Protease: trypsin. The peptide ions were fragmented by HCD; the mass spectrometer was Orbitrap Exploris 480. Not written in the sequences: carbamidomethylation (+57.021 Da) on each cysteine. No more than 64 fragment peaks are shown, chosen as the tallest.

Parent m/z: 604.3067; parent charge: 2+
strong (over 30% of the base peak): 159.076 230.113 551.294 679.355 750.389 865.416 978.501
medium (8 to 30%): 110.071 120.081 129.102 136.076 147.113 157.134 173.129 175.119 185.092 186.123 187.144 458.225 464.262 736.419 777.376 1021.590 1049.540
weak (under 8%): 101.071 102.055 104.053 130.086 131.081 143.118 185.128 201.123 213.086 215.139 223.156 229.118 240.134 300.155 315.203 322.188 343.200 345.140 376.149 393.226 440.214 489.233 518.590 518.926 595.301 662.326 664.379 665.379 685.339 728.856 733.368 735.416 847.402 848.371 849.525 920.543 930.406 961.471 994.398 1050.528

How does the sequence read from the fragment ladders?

With m/z 604.3067 and charge 2+, the precursor has a neutral mass of 1206.599 Da.

y fragments, read from the C-terminus, starting with one water and one proton (19.018):
y1 175.119: +156.101 = R
y2 322.188: +147.069 = F
y3 393.226: +71.038 = A
y4 464.262: +71.036 = A
y5 551.294: +87.032 = S
y6 679.355: +128.061 = Q
y7 750.389: +71.034 = A
y8 865.416: +115.027 = D
y9 978.501: +113.085 = L/I
y10 1049.540: +71.039 = A
How far from the last y ion to MH+? 158.07 = possibly A + S, or G + T (order not shown)

b ions in order from the N-terminus, measured from a proton (1.007):
b2 159.076: +158.069 = possibly A + S, or G + T (order not shown)
b3 230.113: +71.037 = A
b4 343.200: +113.087 = L/I
b5 458.225: +115.025 = D

From these steps alone: [gap 158.069]ALDAQSAAFR. I and L are not distinguished.

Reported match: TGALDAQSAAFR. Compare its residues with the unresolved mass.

Gap 158.069 -> TG (158.069)
Whole peptide: calculated 1206.599 Da, measured 1206.599.

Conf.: 0.99
Fragment ions:
175.119 y1
322.188 y2
393.226 y3
464.262 y4
551.294 y5
679.355 y6
750.389 y7
865.416 y8
978.501 y9
1049.540 y10
159.076 b2
230.113 b3
343.200 b4
458.225 b5
662.326 y6-NH3
733.368 y7-NH3
847.402 y8-H2O
961.471 y9-NH3
440.214 b5-H2O
131.081 a2
315.203 a4
595.301 precursor-H2O(2+)
157.134 int. AL-CO
185.128 int. AL
201.123 int. LD-CO
229.118 int. LD
300.155 int. ALD
101.071 Q immonium
120.081 F immonium